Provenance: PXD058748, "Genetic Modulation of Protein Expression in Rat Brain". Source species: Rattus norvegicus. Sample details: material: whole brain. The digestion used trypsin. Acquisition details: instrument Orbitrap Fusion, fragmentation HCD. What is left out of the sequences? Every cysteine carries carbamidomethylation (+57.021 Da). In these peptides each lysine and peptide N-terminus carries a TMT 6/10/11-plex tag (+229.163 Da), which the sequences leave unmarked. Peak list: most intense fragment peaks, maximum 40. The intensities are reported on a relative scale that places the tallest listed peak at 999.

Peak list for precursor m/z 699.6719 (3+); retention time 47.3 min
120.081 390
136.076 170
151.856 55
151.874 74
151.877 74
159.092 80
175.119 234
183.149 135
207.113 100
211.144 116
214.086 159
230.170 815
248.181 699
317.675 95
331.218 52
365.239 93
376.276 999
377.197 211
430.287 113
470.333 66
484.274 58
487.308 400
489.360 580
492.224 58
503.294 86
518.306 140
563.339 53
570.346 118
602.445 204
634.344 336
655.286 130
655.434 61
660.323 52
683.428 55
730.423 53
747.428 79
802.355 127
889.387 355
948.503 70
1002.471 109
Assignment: TVGM(ox)LSNM(ox)ISFYDMAR, 99%
Modifications: oxidation on M4 and oxidation on M8
Monoisotopic mass: 2095.9944 Da
Precursor mass error: -0.2 ppm
Share of listed intensity explained: 49%
From protein: V-type proton ATPase catalytic subunit A (Atp6v1a, A0A1W2Q641)
Position in protein: 583-598
Protein's organism: Rattus norvegicus
Measured neutral mass: 2095.994 Da
Residues the ladder does not order: S6-N7, M14-A15
Interpreted peaks: 120.081 [Imm-F], 136.076 [Imm-Y], 175.119 [y1+], 230.170 [whole tag], 331.218 [b1+], 377.197 [y3+], 430.287 [b2+], 487.308 [b3+], 492.224 [y4+], 570.346 [b4-CH4SO+], 634.344 [b4+], 655.286 [y5+], 683.428 [b5-CH4SO+], 747.428 [b5+], 802.355 [y6+], 889.387 [y7+], 948.503 [b7+], 1002.471 [y8+]